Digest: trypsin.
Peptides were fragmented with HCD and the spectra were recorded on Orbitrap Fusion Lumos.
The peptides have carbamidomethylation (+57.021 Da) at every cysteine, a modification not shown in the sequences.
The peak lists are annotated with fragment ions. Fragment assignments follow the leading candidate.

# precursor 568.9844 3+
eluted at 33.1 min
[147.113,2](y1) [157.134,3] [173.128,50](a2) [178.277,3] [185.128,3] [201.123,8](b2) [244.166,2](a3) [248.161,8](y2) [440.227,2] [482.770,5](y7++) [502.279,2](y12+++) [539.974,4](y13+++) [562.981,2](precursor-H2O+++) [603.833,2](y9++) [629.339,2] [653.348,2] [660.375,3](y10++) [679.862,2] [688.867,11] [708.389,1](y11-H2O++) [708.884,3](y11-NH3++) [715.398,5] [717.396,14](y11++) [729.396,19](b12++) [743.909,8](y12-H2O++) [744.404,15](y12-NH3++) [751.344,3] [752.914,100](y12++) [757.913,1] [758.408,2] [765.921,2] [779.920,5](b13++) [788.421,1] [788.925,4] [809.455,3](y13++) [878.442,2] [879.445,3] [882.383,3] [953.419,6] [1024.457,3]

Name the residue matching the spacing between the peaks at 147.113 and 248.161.
The observed gap, 101.048, agrees with the residue mass of threonine (T), 101.048.

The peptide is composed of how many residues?
14 residues in total.

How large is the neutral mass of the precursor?
1703.931 Da [(m/z − 1.00728) × 3].

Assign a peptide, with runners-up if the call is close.
SIANLIERRQFETK, 0.99
Another precursor seems to contribute: LAAMECAFPK (2+, m/z 569.27): 185.128: b2 | 751.344: y6 | 882.383: y7 | 953.419: y8 | 1024.457: y9